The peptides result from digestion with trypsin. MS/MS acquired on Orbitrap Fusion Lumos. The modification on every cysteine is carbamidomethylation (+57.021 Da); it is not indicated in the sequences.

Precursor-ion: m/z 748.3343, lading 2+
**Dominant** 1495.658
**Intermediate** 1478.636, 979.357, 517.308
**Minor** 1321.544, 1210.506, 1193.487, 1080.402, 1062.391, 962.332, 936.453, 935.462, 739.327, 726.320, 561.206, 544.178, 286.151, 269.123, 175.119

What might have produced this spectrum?
RECDTMADTLQR, probability 99%

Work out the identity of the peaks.
y1 175.119 | b2-NH3 269.123 | b2 286.151 | y4 517.308 | b4-NH3 544.178 | b4 561.206 | precursor-H2O++ 739.327 | y8 935.462 | b8-NH3 962.332 | b8 979.357 | b9-H2O 1062.391 | b9 1080.402 | b10 1193.487 | y10 1210.506 | b11 1321.544 | precursor 1495.658

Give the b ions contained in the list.
b2, b4, b8, b9, b10 and b11.